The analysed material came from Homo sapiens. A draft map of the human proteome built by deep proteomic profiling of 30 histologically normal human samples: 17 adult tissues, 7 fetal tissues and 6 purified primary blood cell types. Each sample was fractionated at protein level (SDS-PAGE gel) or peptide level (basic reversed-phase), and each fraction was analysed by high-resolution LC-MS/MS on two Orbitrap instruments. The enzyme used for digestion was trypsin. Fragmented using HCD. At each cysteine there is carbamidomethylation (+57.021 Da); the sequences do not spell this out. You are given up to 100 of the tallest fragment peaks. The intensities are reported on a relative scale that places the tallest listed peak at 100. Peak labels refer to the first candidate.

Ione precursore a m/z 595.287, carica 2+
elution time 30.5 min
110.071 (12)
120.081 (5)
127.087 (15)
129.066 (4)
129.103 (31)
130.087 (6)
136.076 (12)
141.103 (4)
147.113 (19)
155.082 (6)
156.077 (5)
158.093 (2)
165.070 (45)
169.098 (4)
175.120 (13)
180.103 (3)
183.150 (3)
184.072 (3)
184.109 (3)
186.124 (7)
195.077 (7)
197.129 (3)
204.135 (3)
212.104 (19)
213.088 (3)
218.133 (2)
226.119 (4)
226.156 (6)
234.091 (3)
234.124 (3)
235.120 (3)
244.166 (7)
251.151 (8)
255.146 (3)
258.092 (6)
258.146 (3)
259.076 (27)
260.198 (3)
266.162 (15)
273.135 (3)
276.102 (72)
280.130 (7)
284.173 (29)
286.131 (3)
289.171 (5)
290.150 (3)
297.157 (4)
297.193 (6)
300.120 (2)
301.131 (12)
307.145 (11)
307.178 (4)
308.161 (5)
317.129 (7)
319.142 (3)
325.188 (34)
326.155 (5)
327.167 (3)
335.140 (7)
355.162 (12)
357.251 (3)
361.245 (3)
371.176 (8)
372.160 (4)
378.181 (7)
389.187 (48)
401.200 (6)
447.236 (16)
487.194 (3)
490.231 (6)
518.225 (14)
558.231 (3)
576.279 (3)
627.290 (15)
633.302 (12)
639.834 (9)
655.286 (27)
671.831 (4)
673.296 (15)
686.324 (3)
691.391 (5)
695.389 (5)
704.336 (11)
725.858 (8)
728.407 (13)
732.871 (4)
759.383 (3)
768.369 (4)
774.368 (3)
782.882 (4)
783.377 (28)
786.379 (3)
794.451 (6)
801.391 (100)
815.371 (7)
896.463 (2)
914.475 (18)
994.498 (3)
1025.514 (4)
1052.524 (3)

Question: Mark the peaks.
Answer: {"147.11": "y_1", "284.17": "y_2", "447.24": "y_3", "576.28": "y_4", "633.30": "y_5", "704.34": "y_6", "801.39": "y_7", "401.20": "y_7(2+)", "914.48": "y_8", "276.10": "b_2", "389.19": "b_3", "129.10": "y_1-H2O", "130.09": "y_1-NH3", "266.16": "y_2-H2O", "686.32": "y_6-H2O", "783.38": "y_7-H2O", "896.46": "y_8-H2O", "1025.51": "y_9-NH3", "212.10": "b_2-CH4SO", "258.09": "b_2-H2O", "259.08": "b_2-NH3", "325.19": "b_3-CH4SO", "371.18": "b_3-H2O", "372.16": "b_3-NH3", "129.07": "AG internal", "141.10": "PA-CO internal", "169.10": "PA internal", "226.12": "PAG internal", "273.14": "YH-CO internal", "301.13": "YH internal", "355.16": "PAGE internal", "487.19": "GEYH internal", "518.23": "PAGEY internal", "655.29": "PAGEYH internal", "110.07": "imm H", "136.08": "imm Y"}

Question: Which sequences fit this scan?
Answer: M[+15.9949]QLPAGEYHK (prob. 0.99)